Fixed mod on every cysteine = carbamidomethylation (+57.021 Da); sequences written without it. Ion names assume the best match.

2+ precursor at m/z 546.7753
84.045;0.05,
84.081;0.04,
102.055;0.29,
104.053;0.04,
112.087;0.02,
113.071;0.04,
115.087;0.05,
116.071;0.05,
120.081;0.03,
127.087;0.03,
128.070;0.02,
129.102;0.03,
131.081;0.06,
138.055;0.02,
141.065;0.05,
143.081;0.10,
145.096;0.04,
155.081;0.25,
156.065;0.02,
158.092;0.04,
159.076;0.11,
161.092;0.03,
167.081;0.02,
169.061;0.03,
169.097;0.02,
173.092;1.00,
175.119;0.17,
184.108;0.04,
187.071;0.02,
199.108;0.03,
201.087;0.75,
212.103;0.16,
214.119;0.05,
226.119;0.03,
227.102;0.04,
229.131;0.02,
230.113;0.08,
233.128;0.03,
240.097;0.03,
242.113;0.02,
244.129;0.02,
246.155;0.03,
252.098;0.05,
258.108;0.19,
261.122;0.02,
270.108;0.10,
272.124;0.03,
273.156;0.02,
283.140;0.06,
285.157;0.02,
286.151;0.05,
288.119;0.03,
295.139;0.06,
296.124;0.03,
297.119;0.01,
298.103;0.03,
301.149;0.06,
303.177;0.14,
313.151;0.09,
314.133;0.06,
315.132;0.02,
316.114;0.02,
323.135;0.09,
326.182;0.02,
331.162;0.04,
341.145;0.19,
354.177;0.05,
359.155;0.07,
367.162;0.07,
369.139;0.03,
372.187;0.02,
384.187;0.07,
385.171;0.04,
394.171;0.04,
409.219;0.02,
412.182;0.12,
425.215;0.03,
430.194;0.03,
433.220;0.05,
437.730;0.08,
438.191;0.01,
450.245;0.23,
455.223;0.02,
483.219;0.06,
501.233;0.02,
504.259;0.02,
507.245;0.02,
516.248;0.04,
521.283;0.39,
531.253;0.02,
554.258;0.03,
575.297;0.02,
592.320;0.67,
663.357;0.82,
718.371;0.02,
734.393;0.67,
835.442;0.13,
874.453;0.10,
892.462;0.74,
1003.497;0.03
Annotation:
- 84.045: Imm-E-H2O
- 102.055: Imm-E
- 112.087: Imm-R-NH3
- 115.087: int(AA-CO)
- 120.081: Imm-F
- 131.081: int(GT-CO)
- 141.065: int(GT-H2O)
- 143.081: int(AA)
- 158.092: y(1)-NH3
- 159.076: int(GT)
- 169.061: int(EG-H2O)
- 173.092: a(2)
- 175.119: y(1)
- 187.071: int(EG)
- 201.087: b(2)
- 214.119: int(AAA)
- 226.119: int(TAA-H2O)
- 229.131: y(2)-NH3
- 230.113: a(3)
- 240.097: b(3)-H2O
- 244.129: int(TAA)
- 246.155: y(2)
- 258.108: b(3)
- 270.108: int(EGT-H2O)
- 285.157: int(AAAA)
- 286.151: y(3)-NH3
- 288.119: int(EGT)
- 301.149: int(GTAA)
- 303.177: y(3)
- 331.162: a(4)
- 341.145: b(4)-H2O
- 359.155: b(4)
- 409.219: y(9)-H2O(2+)
- 412.182: b(5)-H2O
- 430.194: b(5)
- 433.220: y(4)-NH3
- 437.730: y(10)-H2O(2+)
- 450.245: y(4)
- 483.219: b(6)-H2O
- 501.233: b(6)
- 504.259: y(5)-NH3
- 521.283: y(5)
- 554.258: b(7)-H2O
- 575.297: y(6)-NH3
- 592.320: y(6)
- 663.357: y(7)
- 734.393: y(8)
- 835.442: y(9)
- 874.453: y(10)-H2O
- 892.462: y(10)
- 1003.497: y(11)-H2O
First choice: AEGTAAAAFGAR (0.99)
Molecular formula: C46H73N15O16; Theoretical neutral mass: 1091.5360 Da; Precursor mass error: +0.1 ppm; Bonds covered: 10 of 11; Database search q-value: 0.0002; Species: Caulobacter vibrioides; Observed mass: 1091.536 Da; Residues whose order the peaks leave open: A1-E2

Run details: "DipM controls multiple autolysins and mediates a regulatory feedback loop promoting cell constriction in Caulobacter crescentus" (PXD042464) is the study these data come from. Species: Caulobacter vibrioides. Sample conditions: strain: NA1000 derivative; material: cells; extract: anti-FLAG co-immunoprecipitation after formaldehyde crosslinking. For digestion, trypsin was used. Which instrument and fragmentation? Q Exactive Plus and HCD.